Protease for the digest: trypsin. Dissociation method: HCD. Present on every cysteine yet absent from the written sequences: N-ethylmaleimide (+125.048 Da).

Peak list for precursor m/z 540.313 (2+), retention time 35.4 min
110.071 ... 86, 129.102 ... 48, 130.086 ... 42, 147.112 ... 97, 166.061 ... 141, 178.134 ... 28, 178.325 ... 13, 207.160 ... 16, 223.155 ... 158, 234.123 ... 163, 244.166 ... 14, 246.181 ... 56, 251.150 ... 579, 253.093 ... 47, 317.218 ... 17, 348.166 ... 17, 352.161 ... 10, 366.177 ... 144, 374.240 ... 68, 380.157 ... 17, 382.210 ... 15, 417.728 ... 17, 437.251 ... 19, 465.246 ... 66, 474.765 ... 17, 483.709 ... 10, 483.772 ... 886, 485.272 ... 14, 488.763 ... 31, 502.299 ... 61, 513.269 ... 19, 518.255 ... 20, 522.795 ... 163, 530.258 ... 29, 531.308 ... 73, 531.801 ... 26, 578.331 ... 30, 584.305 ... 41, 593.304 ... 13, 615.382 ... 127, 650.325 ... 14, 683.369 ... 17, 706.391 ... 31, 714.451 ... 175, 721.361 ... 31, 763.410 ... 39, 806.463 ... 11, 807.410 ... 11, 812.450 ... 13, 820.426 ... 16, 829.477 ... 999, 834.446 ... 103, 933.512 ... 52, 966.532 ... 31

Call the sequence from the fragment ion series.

Neutral mass 1078.611 Da (precursor m/z 540.313, 2+).

y fragments, read from the C-terminus, starting with one water and one proton (19.018):
y1 147.112: +128.094 = K
y2 246.181: +99.069 = V
y3 317.218: +71.037 = A
y4 374.240: +57.022 = G
y5 502.299: +128.059 = Q
y6 615.382: +113.083 = L/I
y7 714.451: +99.069 = V
y8 829.477: +115.026 = D
y9 966.532: +137.055 = H
Step from the final y ion to the whole peptide (MH+): 113.09 = L/I

b ladder, starting at 1.007 for a proton, read from the N-terminus:
b2 251.150: +250.143 = tentatively H + L/I, order unknown
b3 366.177: +115.027 = D
b4 465.246: +99.069 = V
b5 578.331: +113.085 = L/I
b6 706.391: +128.060 = Q
b7 763.410: +57.019 = G
b8 834.446: +71.036 = A
b9 933.512: +99.066 = V
From the final b ion to the whole peptide (MH+ minus water): 128.10 = K

The matched peptide is LHDVLQGAVK, calculated mass 1078.613 Da. The mass differences alone cannot distinguish L from I.

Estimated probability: 0.99
Peak assignments: y8 at 829.477 | y9++ at 483.772 | b2 at 251.150 | y7 at 714.451 | a2 at 223.155 | b3 at 366.177 | y6 at 615.382 | b8 at 834.446 | y1 at 147.112 | imm H at 110.071 | precursor-H2O++ at 531.308 | y4 at 374.240 | b4 at 465.246 | y5 at 502.299 | y2 at 246.181 | b9 at 933.512 | y1-H2O at 129.102 | int HD at 253.093 | y1-NH3 at 130.086 | b7 at 763.410 | b6 at 706.391 | y9 at 966.532 | b5 at 578.331 | precursor-NH3++ at 531.801 | a4 at 437.251 | b8++ at 417.728 | y9-H2O++ at 474.765 | b3-H2O at 348.166 | y3 at 317.218 | b7++ at 382.210 | y5-NH3 at 485.272 | y8-NH3 at 812.450 | int HDV at 352.161